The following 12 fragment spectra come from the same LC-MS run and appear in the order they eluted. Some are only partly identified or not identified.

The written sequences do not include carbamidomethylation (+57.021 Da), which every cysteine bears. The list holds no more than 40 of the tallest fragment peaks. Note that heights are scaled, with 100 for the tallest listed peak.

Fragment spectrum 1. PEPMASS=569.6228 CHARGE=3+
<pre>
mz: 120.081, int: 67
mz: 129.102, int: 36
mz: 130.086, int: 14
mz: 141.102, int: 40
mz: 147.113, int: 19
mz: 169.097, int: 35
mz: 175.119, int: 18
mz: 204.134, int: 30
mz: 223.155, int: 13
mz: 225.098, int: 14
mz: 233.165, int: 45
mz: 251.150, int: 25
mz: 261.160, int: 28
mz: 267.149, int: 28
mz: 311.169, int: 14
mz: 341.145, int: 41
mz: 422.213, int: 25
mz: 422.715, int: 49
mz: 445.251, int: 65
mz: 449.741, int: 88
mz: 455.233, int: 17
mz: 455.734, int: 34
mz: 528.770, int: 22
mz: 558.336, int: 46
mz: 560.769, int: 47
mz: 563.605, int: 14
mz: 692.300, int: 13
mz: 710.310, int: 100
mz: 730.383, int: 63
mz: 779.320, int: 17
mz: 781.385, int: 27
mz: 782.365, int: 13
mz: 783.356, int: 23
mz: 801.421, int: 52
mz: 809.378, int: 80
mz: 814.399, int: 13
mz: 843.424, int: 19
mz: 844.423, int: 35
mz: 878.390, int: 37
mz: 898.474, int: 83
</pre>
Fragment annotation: 141.102 (internal-PA-CO); 169.097 (internal-PA); 175.119 (y1); 223.155 (a2); 251.150 (b2); 341.145 (internal-PAGD); 445.251 (y5); 449.741 (y10++); 558.336 (y6); 692.300 (b7-H2O); 710.310 (b7); 730.383 (y8); 781.385 (a8); 801.421 (y9); 809.378 (b8); 898.474 (y10)
Rank 1: HLGADTDVPAGDIGVGGR (high, 90%)

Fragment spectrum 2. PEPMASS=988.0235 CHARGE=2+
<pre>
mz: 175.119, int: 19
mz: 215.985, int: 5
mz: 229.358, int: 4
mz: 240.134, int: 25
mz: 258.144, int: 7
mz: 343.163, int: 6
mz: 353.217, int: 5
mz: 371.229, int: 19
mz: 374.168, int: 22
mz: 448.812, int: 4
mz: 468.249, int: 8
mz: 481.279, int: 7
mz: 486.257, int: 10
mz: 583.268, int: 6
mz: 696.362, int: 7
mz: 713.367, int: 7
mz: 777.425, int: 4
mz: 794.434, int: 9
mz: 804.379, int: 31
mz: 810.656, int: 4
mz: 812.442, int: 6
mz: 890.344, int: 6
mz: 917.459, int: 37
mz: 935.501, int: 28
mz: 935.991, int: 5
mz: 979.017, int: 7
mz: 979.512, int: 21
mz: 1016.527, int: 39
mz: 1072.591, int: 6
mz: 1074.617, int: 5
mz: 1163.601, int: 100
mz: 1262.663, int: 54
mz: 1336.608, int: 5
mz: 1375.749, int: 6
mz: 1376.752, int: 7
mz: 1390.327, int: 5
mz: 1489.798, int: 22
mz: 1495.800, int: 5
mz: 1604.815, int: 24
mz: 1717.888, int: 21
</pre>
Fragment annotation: 175.119 (y1); 240.134 (b2-H2O); 258.144 (b2); 343.163 (internal-LDN); 353.217 (b3-H2O); 371.229 (b3); 468.249 (b4-H2O); 486.257 (b4); 583.268 (b5-NH3); 696.362 (b6-NH3); 794.434 (b7-H2O); 804.379 (y6); 812.442 (b7); 917.459 (y7); 979.017 (prec-H2O++); 979.512 (prec-NH3++); 1016.527 (y8); 1163.601 (y9); 1262.663 (y10); 1375.749 (y11); 1376.752 (y11 M+1); 1489.798 (y12); 1604.815 (y13); 1717.888 (y14)
Rank 1: EKLDNLVFVINCNLQR (very high, 99%)

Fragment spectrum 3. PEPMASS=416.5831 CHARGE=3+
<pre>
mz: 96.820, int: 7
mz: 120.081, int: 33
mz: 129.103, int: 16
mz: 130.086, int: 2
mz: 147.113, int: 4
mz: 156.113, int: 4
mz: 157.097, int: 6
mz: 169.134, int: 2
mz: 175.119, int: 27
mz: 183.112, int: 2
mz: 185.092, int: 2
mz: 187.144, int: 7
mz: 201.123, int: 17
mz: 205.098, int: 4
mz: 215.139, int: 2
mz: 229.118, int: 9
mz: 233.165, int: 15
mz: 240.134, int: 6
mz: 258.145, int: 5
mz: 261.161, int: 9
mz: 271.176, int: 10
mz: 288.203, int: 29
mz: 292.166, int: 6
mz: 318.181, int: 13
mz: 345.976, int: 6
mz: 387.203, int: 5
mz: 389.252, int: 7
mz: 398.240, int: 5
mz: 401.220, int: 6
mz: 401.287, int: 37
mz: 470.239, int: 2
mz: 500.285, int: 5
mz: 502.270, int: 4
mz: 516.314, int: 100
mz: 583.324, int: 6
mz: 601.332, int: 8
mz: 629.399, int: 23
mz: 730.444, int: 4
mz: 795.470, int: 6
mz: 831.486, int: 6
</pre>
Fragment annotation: 120.081 (immonium F); 129.103 (internal-GV-CO); 157.097 (internal-GV); 175.119 (y1); 183.112 (internal-VT-H2O); 187.144 (internal-TL-CO); 201.123 (internal-VT); 205.098 (internal-FG); 215.139 (internal-TL); 229.118 (internal-LD); 233.165 (a2); 240.134 (internal-GVT-H2O); 258.145 (internal-GVT); 261.161 (b2); 271.176 (y2-NH3); 288.203 (y2); 318.181 (b3); 401.287 (y3); 500.285 (b5-H2O); 516.314 (y4); 601.332 (b6-H2O); 629.399 (y5); 730.444 (y6); 831.486 (y7)
Rank 1: LFGVTTLDIIR (very high, 99%)

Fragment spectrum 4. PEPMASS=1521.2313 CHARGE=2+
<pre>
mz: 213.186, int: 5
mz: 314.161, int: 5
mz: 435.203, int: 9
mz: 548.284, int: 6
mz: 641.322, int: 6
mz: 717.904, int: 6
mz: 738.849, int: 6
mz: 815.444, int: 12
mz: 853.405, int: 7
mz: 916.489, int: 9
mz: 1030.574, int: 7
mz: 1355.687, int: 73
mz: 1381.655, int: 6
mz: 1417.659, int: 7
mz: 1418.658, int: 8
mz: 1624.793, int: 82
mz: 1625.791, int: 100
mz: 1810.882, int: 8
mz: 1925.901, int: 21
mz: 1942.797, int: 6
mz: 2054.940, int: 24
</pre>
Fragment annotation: 435.203 (y3); 548.284 (y4); 641.322 (b7-H2O); 815.444 (y7); 916.489 (y8); 1355.687 (y12); 1417.659 (b13); 1418.658 (b13 M+1); 1624.793 (y15); 1625.791 (y15 M+1); 1810.882 (y16)
Rank 1: GGQLTTTTEVENWPGDPNDLTGPLLMER (high, 90%)

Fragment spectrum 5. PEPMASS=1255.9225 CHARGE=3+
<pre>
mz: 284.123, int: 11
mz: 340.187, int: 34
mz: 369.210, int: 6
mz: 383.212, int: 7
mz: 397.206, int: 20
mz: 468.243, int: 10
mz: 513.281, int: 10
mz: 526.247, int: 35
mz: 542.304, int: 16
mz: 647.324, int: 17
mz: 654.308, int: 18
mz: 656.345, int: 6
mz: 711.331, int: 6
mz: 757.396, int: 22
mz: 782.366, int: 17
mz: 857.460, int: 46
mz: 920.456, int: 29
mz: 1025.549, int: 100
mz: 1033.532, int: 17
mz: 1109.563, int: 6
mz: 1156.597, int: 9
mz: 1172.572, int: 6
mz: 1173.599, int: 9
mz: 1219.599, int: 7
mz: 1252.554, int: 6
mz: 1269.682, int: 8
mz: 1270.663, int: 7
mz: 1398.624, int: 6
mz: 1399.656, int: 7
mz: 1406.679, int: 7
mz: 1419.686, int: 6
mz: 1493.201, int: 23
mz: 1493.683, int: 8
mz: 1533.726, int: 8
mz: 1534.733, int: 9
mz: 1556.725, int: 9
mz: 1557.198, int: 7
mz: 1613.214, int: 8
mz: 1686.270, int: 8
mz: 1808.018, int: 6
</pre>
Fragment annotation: 284.123 (b3); 340.187 (internal-PLE); 369.210 (a4); 383.212 (y3); 397.206 (b4); 468.243 (internal-PLEQ); 513.281 (y9++); 526.247 (b5); 647.324 (y5); 654.308 (b6); 711.331 (b7); 782.366 (b8); 857.460 (y7); 1025.549 (y9); 1156.597 (y10); 1269.682 (y11); 1406.679 (y25++); 1556.725 (y29++)
Rank 1: ADPLEQGAGDQGLM[Oxidation]FGYATNETDVLMPAPITYAHR (high, 85%) or ADPLEQGAGDQGLMFGYATNETDVLM[Oxidation]PAPITYAHR (very low, 5%)
These differ only in where the modification sits.

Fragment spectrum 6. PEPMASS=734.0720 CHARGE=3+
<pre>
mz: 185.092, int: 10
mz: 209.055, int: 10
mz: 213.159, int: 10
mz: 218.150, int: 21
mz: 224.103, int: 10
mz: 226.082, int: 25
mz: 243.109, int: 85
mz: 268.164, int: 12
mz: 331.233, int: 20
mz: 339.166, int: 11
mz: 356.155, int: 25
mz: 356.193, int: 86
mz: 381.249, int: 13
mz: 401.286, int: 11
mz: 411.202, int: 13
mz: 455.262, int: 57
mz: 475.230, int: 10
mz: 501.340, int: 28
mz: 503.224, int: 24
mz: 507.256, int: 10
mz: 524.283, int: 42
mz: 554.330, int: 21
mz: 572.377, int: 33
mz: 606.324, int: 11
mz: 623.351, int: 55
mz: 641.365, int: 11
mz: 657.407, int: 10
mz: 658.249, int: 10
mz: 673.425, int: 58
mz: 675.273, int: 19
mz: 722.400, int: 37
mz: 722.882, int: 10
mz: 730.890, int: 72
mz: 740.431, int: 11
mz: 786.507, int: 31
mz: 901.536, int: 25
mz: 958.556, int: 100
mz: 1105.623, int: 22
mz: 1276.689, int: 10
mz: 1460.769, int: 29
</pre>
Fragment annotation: 185.092 (internal-PS); 213.159 (internal-LV); 218.150 (y2); 226.082 (b2-NH3); 243.109 (b2); 331.233 (y3); 339.166 (b3-NH3); 356.155 (internal-PSGN); 356.193 (b3); 455.262 (b4); 501.340 (y5); 503.224 (internal-PSGNF); 554.330 (b5); 572.377 (y6); 623.351 (b6-H2O); 641.365 (b6); 673.425 (y7); 730.890 (y15++); 740.431 (b7); 786.507 (y8); 901.536 (y9); 958.556 (y10); 1105.623 (y11); 1276.689 (y13); 1460.769 (y15)
Rank 1: NQLVVSVPSGNFGDLTAGLLAK (very high, 99%)

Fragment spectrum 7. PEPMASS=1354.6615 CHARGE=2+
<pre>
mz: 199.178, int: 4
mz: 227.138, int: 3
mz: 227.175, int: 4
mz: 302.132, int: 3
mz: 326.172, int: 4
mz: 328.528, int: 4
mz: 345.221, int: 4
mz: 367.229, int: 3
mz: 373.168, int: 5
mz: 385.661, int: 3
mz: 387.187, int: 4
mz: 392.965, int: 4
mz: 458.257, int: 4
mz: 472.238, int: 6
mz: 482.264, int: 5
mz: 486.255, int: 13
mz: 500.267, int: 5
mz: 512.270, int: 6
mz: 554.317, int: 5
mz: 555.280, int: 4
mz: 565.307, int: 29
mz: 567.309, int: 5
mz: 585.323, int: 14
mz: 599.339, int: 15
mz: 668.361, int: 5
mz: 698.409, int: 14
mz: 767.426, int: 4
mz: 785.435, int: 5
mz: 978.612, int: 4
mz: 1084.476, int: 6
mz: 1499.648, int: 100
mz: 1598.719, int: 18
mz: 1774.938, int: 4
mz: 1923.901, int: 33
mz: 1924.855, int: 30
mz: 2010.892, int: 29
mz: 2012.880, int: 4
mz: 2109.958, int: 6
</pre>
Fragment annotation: 199.178 (a2); 227.175 (b2); 302.132 (internal-SDV); 345.221 (y3); 367.229 (b4-H2O); 373.168 (internal-ASDV); 387.187 (internal-LASD); 482.264 (b5-H2O); 500.267 (b5); 565.307 (y5); 599.339 (b6); 698.409 (b7); 767.426 (b8-H2O); 785.435 (b8); 1499.648 (y14); 1598.719 (y15); 1923.901 (y18); 2010.892 (y19); 2109.958 (y20)
Rank 1: ILASDVVSPLDVPGFDNSAMDGYAVR (high, 90%)

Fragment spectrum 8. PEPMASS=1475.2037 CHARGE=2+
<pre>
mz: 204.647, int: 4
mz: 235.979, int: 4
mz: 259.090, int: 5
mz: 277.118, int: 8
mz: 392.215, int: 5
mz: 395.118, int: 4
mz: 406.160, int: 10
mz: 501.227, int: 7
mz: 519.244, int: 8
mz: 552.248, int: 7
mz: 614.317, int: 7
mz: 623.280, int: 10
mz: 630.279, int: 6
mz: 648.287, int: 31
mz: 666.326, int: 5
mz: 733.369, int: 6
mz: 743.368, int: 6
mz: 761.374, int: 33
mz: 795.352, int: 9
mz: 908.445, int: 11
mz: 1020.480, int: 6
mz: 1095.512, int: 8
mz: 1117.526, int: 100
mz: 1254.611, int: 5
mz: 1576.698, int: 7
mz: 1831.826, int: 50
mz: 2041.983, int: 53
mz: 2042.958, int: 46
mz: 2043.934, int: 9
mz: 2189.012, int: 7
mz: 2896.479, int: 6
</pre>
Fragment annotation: 259.090 (internal-EE); 277.118 (internal-FE); 392.215 (y4); 406.160 (internal-FEE); 501.227 (b4-H2O); 519.244 (b4); 552.248 (y5); 623.280 (y6); 630.279 (b5-H2O); 648.287 (b5); 743.368 (b6-H2O); 761.374 (b6); 908.445 (b7); 1020.480 (y11); 1117.526 (y12); 1576.698 (y16); 1831.826 (y19); 2041.983 (y21); 2043.934 (b19); 2189.012 (y22)
Rank 1: EIFEELFPLPSAAECVPGGPSVACSSAK (high, 90%)

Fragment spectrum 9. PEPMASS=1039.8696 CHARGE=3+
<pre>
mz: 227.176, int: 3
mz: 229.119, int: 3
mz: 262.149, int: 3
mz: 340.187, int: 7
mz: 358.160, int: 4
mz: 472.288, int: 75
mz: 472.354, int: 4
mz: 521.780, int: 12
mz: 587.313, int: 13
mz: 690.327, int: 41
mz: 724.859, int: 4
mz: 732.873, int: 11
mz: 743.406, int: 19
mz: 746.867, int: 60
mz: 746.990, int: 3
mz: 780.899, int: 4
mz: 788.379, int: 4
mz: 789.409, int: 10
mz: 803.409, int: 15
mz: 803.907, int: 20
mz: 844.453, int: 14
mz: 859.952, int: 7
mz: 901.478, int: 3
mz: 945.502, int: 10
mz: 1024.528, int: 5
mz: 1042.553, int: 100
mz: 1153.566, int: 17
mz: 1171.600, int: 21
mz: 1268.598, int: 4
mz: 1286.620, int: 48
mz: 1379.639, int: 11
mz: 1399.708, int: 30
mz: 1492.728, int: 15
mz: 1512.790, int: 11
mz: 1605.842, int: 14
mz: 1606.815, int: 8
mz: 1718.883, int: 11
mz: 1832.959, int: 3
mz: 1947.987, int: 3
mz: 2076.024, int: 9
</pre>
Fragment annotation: 227.176 (internal-LI); 229.119 (internal-LD); 262.149 (y2); 340.187 (internal-PEL); 358.160 (internal-LDE); 472.288 (y4); 521.780 (y10++); 587.313 (y5); 690.327 (b12++); 743.406 (y7); 746.867 (b13++); 788.379 (b7); 803.409 (b14++); 803.907 (b14++ M+1); 844.453 (y8); 859.952 (b15++); 945.502 (y9); 1042.553 (y10); 1171.600 (y11); 1268.598 (y12-H2O); 1286.620 (y12); 1379.639 (b12); 1399.708 (y13); 1492.728 (b13); 1512.790 (y14); 1718.883 (b15)
Rank 1: LGLCCALIHDPELLILDEPTTGVDPLSR (very high, 99%)

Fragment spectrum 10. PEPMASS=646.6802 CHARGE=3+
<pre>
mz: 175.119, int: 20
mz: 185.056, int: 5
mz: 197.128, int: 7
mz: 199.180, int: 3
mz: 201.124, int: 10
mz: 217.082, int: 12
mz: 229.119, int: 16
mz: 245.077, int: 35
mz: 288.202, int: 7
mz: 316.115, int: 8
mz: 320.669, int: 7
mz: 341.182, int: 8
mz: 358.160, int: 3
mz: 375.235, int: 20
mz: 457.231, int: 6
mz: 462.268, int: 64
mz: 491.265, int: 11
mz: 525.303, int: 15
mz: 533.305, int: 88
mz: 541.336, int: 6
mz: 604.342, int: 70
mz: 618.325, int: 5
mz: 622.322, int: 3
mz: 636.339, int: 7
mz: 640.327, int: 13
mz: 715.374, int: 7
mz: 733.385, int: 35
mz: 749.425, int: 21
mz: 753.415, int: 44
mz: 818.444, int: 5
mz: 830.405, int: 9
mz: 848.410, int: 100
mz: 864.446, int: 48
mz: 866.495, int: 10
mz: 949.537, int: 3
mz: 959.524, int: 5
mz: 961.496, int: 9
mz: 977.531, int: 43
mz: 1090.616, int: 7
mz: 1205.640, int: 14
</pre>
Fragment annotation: 175.119 (y1); 197.128 (a2); 201.124 (internal-SI); 217.082 (internal-DE-CO); 229.119 (internal-ID); 245.077 (internal-DE); 288.202 (y2); 316.115 (internal-DEA); 341.182 (internal-PDK); 358.160 (internal-IDE); 375.235 (y3); 457.231 (internal-DLID); 462.268 (y4); 525.303 (internal-PDKAI); 533.305 (y5); 604.342 (y6); 618.325 (b6-H2O); 636.339 (b6); 640.327 (internal-PDKAID); 715.374 (y7-H2O); 733.385 (y7); 749.425 (b7); 830.405 (y8-H2O); 848.410 (y8); 864.446 (b8); 949.537 (a9); 959.524 (b9-H2O); 961.496 (y9); 977.531 (b9); 1090.616 (b10); 1205.640 (b11)
Rank 1: [Gln->pyro-Glu]-QLPDKAIDLIDEAASSIR (very high, 99%)

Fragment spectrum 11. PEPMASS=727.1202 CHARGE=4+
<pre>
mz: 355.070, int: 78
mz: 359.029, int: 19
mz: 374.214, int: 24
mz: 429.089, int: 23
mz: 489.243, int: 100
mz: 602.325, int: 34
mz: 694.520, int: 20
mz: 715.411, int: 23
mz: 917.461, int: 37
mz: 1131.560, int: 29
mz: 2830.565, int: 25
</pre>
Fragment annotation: 374.214 (y3); 489.243 (y4); 602.325 (y5); 715.411 (y6); 917.461 (y8); 1131.560 (y10)
Rank 1: VLDDTMAVADILTSMVVDVSDLLDQAR (low, 60%)

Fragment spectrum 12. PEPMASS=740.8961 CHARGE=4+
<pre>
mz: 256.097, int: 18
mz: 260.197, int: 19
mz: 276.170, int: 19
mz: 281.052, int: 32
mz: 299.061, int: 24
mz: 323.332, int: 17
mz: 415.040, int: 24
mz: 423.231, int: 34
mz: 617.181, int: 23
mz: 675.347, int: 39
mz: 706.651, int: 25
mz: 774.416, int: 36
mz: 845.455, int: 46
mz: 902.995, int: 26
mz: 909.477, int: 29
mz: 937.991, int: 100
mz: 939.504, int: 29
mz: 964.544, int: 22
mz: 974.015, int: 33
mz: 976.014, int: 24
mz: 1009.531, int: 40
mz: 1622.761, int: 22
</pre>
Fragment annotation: 260.197 (y2); 276.170 (a3); 675.347 (b8); 774.416 (b9); 845.455 (b10); 909.477 (y16++); 937.991 (y17++); 964.544 (y8)
Rank 1: FGVSAAAAVAVAAGPVEAAEEKTEFDVILK (low, 60%)

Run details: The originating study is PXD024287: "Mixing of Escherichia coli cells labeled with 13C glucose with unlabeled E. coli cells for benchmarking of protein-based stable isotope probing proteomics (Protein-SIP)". This sample is of Escherichia coli origin. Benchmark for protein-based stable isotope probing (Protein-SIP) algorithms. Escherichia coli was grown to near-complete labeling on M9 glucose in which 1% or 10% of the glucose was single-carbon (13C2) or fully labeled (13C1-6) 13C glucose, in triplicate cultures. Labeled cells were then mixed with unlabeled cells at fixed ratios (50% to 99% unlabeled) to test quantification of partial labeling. Recorded for this sample: strain: K-12; material: cell pellet; medium: M9 minimal medium with glucose. Cleaved with trypsin. Spectra from Q Exactive Plus, fragmentation method HCD.